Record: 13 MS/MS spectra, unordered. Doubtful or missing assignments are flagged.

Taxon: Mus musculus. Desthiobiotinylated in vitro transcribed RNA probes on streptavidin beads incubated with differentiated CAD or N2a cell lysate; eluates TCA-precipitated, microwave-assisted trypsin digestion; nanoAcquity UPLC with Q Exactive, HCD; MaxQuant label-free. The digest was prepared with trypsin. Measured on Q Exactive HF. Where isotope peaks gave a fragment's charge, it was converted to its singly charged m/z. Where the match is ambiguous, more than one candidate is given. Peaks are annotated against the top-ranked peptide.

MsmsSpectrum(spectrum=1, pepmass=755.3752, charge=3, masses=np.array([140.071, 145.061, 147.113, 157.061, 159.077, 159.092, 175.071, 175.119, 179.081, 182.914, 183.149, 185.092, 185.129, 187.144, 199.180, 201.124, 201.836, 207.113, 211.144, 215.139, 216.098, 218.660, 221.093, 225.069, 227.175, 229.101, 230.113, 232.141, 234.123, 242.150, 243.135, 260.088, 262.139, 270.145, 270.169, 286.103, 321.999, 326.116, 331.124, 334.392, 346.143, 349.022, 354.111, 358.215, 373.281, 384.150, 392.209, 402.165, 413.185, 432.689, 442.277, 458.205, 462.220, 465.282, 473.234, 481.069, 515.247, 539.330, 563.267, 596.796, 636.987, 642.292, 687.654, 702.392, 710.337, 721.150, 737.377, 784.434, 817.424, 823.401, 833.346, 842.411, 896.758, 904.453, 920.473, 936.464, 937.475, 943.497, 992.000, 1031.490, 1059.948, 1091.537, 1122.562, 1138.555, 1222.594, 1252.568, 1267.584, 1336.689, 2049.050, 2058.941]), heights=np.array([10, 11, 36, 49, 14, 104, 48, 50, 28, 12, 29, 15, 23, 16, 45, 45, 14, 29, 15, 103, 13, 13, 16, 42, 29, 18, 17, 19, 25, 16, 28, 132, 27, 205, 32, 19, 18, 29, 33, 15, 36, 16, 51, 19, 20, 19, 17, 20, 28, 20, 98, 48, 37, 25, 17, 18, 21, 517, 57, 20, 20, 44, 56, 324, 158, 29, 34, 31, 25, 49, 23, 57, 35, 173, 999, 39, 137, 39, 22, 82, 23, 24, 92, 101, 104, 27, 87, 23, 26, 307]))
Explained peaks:
920.473,y_8
270.145,b_3-H2O
710.337,y_6
1222.594,y_11
563.267,y_5
157.061,b_2-H2O
175.071,b_2
458.205,int(PMSAA)
462.220,y_4
147.113,y_1
413.185,int(PSPM)
262.139,y_2
358.215,int(PLF)
230.113,int(SAA)
ID: SSLPSPMSAALSSQPLFTAEDK (probable)
Monoisotopic mass: 2263.1042 Da; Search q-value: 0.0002

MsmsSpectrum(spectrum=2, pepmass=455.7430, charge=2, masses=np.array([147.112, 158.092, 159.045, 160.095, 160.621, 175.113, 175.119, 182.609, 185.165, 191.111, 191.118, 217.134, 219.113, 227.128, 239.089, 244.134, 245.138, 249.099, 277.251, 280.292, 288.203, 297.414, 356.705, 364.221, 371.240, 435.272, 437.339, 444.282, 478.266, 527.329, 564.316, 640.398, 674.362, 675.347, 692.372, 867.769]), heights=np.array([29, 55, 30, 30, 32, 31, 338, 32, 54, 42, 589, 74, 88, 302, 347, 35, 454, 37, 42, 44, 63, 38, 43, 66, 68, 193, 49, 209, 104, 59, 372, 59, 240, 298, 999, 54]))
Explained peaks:
692.372,y_5
191.118,a_2
564.316,y_4
175.119,y_1
675.347,y_5-NH3
674.362,y_5-H2O
435.272,y_3
219.113,b_2
288.203,y_2
158.092,y_1-NH3
ID: AFQEFIR (confident)
Monoisotopic mass: 909.4709 Da; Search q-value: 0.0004

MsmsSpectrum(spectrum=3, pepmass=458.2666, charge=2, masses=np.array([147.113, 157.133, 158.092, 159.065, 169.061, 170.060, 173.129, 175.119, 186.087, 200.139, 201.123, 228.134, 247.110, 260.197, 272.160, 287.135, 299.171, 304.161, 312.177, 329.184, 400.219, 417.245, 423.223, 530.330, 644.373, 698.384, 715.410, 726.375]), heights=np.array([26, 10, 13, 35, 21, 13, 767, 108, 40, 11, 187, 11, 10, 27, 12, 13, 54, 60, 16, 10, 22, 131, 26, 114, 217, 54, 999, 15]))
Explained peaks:
715.410,y_6
173.129,a_2
644.373,y_5
201.123,b_2
417.245,y_3
530.330,y_4
175.119,y_1
304.161,y_2
698.384,y_6-NH3
299.171,int(IAN)
186.087,int(AN)
400.219,y_3-NH3
287.135,y_2-NH3
158.092,y_1-NH3
272.160,b_3
228.134,int(NL)
200.139,int(NL-CO)
ID: SIANLIER (confident)
Monoisotopic mass: 914.5185 Da; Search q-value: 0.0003

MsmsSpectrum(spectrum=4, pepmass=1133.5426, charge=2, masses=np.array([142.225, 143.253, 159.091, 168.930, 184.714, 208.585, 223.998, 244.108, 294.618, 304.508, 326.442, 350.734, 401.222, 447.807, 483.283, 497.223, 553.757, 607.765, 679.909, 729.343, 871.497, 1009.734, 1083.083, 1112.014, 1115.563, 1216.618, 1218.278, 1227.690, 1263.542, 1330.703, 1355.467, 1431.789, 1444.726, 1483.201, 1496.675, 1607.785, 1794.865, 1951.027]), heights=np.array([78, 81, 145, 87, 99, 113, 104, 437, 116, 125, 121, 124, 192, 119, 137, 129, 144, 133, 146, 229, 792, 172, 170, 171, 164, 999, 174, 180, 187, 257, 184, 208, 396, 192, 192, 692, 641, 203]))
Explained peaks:
1216.618,y_11
871.497,y_8
1607.785,y_14
244.108,b_2
1444.726,y_13
1115.563,y_10
159.091,imm. W
ID: GWTQWYDLTEDGTRPQVIT (probable)
Monoisotopic mass: 2265.0702 Da; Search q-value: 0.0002

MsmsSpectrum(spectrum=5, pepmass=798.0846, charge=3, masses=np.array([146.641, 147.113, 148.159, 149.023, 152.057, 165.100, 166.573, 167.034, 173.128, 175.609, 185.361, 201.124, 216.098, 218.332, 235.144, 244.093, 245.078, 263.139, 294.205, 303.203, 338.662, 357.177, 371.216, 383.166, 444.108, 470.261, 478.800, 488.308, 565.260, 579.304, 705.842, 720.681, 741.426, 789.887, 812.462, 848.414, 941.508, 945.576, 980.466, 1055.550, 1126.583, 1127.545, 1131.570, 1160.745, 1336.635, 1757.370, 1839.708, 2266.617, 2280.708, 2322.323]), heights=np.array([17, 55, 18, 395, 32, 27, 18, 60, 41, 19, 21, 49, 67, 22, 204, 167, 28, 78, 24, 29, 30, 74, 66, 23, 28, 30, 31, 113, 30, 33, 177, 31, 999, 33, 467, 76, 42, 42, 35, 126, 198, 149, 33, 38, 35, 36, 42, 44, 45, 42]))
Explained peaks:
741.426,y_7
812.462,y_8
235.144,a_2
1126.583,y_11
244.093,int(NE)
1055.550,y_10
263.139,b_2
848.414,b_8-H2O
216.098,int(SQ)
371.216,y_7(2+)
147.113,y_1
201.124,int(LS)
941.508,y_9
173.128,int(LS-CO)
565.260,b_5
303.203,y_3
ID: VYSQSTLSLSTVANEAPNNLGVK (probable)
Monoisotopic mass: 2391.2282 Da; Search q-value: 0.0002

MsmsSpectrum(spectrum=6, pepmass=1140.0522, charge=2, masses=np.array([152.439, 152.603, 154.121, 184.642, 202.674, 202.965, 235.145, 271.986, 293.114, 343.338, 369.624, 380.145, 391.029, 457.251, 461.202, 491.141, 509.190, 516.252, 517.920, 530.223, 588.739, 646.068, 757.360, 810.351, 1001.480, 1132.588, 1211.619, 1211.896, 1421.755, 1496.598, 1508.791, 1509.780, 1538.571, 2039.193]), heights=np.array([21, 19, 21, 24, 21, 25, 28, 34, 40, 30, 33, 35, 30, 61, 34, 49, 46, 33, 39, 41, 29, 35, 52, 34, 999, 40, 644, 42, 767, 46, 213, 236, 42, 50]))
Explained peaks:
1001.480,y_9
1421.755,y_13
1211.619,y_11
1508.791,y_14
457.251,y_4
757.360,y_7
509.190,int(ESYE)
293.114,int(YE)
380.145,int(YES)
461.202,b_4-H2O
235.145,a_2
ID: VYESYESPLPIPFGQDQGPR (probable)
Monoisotopic mass: 2278.0906 Da; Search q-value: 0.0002

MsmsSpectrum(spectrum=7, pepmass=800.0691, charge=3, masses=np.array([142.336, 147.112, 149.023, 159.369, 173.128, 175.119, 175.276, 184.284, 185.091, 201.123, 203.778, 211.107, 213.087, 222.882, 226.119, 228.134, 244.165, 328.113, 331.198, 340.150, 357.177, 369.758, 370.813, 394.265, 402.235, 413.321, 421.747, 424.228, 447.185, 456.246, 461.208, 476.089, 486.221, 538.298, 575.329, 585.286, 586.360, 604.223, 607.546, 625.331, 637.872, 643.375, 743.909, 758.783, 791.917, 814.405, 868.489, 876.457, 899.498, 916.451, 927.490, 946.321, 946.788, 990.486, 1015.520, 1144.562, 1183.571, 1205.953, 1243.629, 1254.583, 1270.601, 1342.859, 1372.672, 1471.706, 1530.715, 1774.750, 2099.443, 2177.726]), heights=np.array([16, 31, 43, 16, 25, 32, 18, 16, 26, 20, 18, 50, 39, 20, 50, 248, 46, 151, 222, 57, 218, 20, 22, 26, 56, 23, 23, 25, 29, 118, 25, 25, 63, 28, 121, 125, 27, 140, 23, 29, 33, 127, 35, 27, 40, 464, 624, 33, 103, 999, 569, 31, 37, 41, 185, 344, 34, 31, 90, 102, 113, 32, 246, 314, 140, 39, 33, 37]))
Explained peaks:
868.489,y_9
927.490,b_9
814.405,b_8
1471.706,y_14
331.198,y_3
328.113,int(PDD)
604.223,int(PDDFE)
1530.715,b_14
643.375,y_7
899.498,a_9
402.235,y_4
147.112,y_1
538.298,int(PQGALA)
586.360,y_6
424.228,b_4-H2O
ID: RVGETEAALPDDFEPQGALAPSK (probable)
Monoisotopic mass: 2397.1812 Da; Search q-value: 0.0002

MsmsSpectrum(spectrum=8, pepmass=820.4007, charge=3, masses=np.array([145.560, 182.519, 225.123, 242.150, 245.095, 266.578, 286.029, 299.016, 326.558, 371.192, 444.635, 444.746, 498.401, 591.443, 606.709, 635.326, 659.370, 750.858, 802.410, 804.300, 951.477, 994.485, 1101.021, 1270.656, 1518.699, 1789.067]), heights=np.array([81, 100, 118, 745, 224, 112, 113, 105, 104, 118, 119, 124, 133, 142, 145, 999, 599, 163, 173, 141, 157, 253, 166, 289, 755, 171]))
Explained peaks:
635.326,y_12(2+)
242.150,b_2
659.370,y_6
994.485,y_19(2+)
1101.021,y_21-NH3(2+)
225.123,b_2-NH3
371.192,b_3
ID: LQETSDTSLSQPQNGDVPKETGK (possible)

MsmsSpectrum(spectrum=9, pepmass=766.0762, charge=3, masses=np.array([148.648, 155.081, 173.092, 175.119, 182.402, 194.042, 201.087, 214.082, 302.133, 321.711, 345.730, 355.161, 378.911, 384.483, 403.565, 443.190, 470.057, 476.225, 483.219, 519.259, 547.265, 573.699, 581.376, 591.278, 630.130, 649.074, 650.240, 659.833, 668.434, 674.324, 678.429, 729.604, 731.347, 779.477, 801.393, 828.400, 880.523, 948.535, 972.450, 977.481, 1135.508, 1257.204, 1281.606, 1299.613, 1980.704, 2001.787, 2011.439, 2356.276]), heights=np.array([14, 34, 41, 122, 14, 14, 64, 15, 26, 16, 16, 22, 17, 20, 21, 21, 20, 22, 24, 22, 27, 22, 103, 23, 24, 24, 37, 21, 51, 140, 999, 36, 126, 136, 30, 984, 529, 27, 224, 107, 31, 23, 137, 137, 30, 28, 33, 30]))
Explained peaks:
678.429,y_6
880.523,y_8
1299.613,b_14-H2O
779.477,y_7
175.119,y_1
581.376,y_5
201.087,b_2
173.092,a_2
801.393,b_17-NH3(2+)
302.133,b_3
483.219,b_5-H2O
355.161,b_4-H2O
ID: EATAQKPTASSGSTVTTPPPLVR (probable)
Monoisotopic mass: 2295.2070 Da; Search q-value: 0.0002

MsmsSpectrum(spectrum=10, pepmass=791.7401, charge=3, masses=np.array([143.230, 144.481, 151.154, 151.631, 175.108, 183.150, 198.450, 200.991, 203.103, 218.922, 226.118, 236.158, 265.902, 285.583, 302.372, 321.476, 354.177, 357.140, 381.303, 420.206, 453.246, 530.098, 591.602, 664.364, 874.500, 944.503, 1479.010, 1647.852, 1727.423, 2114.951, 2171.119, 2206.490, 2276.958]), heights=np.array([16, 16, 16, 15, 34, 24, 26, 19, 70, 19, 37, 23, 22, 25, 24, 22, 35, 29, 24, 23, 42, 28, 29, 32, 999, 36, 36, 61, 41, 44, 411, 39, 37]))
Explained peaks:
874.500,y_8
2171.119,y_21
203.103,b_2
453.246,int(PGAQV)
226.118,int(PGA)
354.177,int(PGAQ)
175.108,a_2
664.364,y_6
ID: TTPGAQVSNLGMENVPLSSTNKK (possible)

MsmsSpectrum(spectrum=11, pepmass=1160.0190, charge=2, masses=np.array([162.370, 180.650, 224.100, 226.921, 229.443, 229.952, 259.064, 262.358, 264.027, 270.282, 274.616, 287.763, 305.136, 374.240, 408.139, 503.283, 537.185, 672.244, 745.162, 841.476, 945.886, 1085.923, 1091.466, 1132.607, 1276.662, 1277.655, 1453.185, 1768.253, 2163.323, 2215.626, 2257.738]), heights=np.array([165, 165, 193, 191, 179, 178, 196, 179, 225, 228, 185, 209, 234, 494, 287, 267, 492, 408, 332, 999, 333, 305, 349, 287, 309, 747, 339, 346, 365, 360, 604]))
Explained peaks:
841.476,y_7
374.240,y_3
537.185,b_4
1276.662,y_12
408.139,b_3
1132.607,y_10
503.283,y_4
ID: YDEEYEDVSGSGFPQIEINK (probable)
Monoisotopic mass: 2318.0227 Da; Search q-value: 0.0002

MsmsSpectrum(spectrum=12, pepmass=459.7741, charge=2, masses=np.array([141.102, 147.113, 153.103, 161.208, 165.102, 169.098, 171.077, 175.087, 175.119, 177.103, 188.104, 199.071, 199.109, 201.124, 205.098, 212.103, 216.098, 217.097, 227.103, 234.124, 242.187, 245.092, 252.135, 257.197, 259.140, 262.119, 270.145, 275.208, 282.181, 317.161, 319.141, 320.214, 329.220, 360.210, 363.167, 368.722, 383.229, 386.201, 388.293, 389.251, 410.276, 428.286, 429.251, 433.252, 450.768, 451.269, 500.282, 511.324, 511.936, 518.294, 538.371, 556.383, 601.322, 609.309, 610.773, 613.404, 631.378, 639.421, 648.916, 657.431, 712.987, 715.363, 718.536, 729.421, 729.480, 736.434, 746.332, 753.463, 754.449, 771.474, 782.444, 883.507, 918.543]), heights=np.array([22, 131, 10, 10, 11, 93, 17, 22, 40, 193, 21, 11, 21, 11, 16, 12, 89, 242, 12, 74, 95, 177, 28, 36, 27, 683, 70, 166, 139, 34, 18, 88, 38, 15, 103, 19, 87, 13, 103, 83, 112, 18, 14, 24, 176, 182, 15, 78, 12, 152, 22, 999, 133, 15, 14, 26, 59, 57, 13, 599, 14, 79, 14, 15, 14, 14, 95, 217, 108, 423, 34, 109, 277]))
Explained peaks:
556.383,y_5
262.119,b_2
657.431,y_6
771.474,y_7
918.543,parent
753.463,y_7-H2O
451.269,parent-H2O(2+) 13C
245.092,b_2-NH3
450.768,parent-H2O(2+)
275.208,y_2
282.181,int(PAL)
147.113,y_1
410.276,int(PALK)
754.449,y_7-NH3
363.167,b_3
388.293,y_3
242.187,int(LK)
169.098,int(PA)
216.098,int(NT)
320.214,y_6-H2O(2+)
383.229,int(TPAL)
234.124,a_2
270.145,int(TPA)
639.421,y_6-H2O
329.220,y_6(2+)
257.197,y_2-H2O
252.135,int(TPA-H2O)
141.102,int(PA-CO)
188.104,int(NT-CO)
199.109,int(TP)
ID: FNTPALKK (confident)
Monoisotopic mass: 917.5335 Da; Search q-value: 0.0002

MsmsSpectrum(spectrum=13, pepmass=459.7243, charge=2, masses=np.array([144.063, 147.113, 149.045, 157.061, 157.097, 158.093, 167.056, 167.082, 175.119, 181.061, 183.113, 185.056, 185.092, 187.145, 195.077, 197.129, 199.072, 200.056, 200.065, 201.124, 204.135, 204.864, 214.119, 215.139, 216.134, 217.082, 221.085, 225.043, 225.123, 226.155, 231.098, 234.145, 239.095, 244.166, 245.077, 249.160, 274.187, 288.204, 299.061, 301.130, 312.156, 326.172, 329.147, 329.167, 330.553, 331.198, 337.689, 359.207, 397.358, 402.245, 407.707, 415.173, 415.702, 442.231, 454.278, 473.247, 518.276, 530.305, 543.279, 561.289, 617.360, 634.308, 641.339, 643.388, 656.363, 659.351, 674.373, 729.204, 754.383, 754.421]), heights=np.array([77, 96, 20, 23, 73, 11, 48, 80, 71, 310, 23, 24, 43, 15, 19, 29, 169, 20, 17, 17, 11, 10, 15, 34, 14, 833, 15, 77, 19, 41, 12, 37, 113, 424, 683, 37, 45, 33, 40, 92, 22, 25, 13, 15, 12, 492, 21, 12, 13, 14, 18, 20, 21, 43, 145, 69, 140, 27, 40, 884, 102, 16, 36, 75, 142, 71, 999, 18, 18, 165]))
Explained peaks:
674.373,y_6
561.289,y_5
217.082,a_2
245.077,b_2
331.198,y_3
244.166,y_2
656.363,y_6-H2O
147.113,y_1
167.082,int(SP-H2O)
157.097,int(SP-CO)
185.092,int(SP)
442.231,y_4-H2O
226.155,y_2-H2O
543.279,y_5-H2O
215.139,int(LT)
197.129,int(LT-H2O)
337.689,y_6(2+)
187.145,int(LT-CO)
231.098,int(TE)
ID: DELTESPK (confident)
Monoisotopic mass: 917.4342 Da; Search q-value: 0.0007